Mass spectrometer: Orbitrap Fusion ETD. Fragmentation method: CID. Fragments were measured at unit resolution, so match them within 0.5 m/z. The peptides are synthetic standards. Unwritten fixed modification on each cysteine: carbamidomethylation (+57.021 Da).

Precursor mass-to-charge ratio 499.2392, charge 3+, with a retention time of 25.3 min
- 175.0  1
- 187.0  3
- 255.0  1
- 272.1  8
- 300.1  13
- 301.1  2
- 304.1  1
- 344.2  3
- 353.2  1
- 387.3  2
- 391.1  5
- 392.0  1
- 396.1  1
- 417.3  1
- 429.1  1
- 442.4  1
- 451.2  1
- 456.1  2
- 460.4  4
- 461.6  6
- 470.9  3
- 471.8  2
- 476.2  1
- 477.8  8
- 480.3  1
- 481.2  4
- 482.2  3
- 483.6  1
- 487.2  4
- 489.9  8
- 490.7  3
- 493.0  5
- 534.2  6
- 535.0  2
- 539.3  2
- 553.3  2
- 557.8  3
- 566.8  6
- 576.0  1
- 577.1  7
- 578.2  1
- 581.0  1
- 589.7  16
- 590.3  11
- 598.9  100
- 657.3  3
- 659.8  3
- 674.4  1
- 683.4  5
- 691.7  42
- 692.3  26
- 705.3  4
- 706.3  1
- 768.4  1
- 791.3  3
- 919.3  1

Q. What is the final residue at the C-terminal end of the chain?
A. R = arginine.

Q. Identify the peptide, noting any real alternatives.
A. IWEM[+15.9949]SKQWSER [confident]

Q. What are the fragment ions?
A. 391.1 y3; 577.1 y4; 705.3 y5; 534.2 y8^2+; 598.9 y9^2+; 691.7 y10^2+; 300.1 b2; 791.3 b6; 553.3 b8^2+; 344.2 y5-H2O^2+; 589.7 y9-H2O^2+; 272.1 a2; 392.0 y3 iso1; 578.2 y4 iso1; 706.3 y5 iso1

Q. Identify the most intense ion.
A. m/z 598.9: y9^2+, the last 9 residues (EMSKQWSER), charge 2+.

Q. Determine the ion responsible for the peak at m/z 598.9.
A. You are looking at y9^2+ at m/z 598.9, which corresponds to the last 9 residues (EMSKQWSER), charge 2+.

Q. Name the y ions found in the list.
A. y3, y4, y5, y8, y9 and y10.

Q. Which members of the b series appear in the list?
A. b2, b6 and b8.